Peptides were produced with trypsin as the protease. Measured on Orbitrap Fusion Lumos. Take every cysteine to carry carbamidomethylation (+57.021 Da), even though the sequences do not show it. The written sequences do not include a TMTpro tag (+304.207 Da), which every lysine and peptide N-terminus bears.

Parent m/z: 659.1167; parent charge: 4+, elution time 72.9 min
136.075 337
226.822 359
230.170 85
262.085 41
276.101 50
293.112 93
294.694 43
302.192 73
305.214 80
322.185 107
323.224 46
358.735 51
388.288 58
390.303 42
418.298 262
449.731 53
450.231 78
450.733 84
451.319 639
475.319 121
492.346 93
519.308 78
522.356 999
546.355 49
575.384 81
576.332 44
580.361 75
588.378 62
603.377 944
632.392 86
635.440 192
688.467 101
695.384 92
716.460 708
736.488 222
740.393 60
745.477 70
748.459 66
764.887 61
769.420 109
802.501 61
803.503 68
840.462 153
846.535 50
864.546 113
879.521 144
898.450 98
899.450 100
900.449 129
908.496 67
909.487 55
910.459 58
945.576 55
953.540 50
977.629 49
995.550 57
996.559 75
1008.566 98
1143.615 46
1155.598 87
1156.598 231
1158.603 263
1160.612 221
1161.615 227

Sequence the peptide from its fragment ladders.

The uncharged mass of the precursor at m/z 659.1167 (4+) is 2632.438 Da.

y series, C-terminal end first, starting from the mass of water plus a proton (19.018):
y1 451.319: +432.301 = K(+304.21)
y2 522.356: +71.037 = A
y3 635.440: +113.084 = L/I
y4 736.488: +101.048 = T
y5 864.546: +128.058 = Q
y6 977.629: +113.083 = L/I
Mass difference, last y ion to MH+: 1655.82 = unidentified residues

Stepping through the b ions from the N-terminus, beginning from a proton (1.007):
b1 418.298: +417.291 = L/I with the terminal +304.21
b2 475.319: +57.021 = G
b3 603.377: +128.058 = Q
b4 716.460: +113.083 = L/I
b5 879.521: +163.061 = Y
b6 1008.566: +129.045 = E

b 1008.566 plus y 977.629 differs from the neutral mass plus two protons by 648.26 = unidentified residues

What the steps support is LGQLYE[648.26]LQTLAK; they leave the rest open. Mass does not tell L from I, so L stands for either.

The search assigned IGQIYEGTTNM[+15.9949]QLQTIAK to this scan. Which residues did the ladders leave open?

The gap of 648.26 is GTTNM[+15.9949]Q, calculated 648.254.
Peptide mass: 2632.439 Da (calculated).

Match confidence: near certain, 99%
Ions assigned:
Imm-Y: 136.075
NM[+15.9949] internal: 262.085
M[+15.9949]Q internal: 276.101
YE internal: 293.112
tag ion: 305.214
a1: 390.303
b1: 418.298
y1: 451.319
b2: 475.319
y2: 522.356
a3: 575.384
b3: 603.377
y3: 635.440
a4: 688.467
b4: 716.460
y4: 736.488
y5-H2O: 846.535
y5: 864.546
b5: 879.521
y6: 977.629
b6: 1008.566